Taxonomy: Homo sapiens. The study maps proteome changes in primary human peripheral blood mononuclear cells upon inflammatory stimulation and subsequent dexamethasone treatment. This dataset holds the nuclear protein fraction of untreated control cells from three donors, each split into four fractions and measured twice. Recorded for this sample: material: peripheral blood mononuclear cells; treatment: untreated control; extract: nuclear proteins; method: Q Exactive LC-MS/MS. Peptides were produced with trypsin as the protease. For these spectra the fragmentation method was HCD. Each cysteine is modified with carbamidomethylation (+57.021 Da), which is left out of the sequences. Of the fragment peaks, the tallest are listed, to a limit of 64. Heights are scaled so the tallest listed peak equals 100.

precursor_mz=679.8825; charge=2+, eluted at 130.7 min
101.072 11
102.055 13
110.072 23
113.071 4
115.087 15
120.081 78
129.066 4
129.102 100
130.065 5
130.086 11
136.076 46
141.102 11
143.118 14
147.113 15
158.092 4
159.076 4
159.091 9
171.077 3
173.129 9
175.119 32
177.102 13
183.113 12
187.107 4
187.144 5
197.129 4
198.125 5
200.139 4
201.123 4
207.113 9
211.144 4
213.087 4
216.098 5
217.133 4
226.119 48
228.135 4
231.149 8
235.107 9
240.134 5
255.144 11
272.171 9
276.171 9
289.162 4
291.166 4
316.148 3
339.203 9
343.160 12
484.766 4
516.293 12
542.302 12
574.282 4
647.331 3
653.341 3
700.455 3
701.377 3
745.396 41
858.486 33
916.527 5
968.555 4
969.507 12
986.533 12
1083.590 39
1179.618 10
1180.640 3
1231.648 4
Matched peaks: 101.072 immonium Q, 120.081 immonium F, 158.092 y1-NH3, 175.119 y1, 255.144 y2-NH3, 272.171 y2, 276.171 b2, 339.203 internal PQL, 484.766 y9-H2O++, 516.293 y4, 542.302 y10++, 745.396 y7, 858.486 y8, 969.507 y9-NH3, 986.533 y9, 1083.590 y10
Best hit: KFPQLGATPFPR (prob. 0.99)
Mods: none | Formula: C65H99N17O15 | Explained intensity: 39% | Cleavages seen: 7 of 11 | Species: Homo sapiens | Measured neutral mass: 1357.750 Da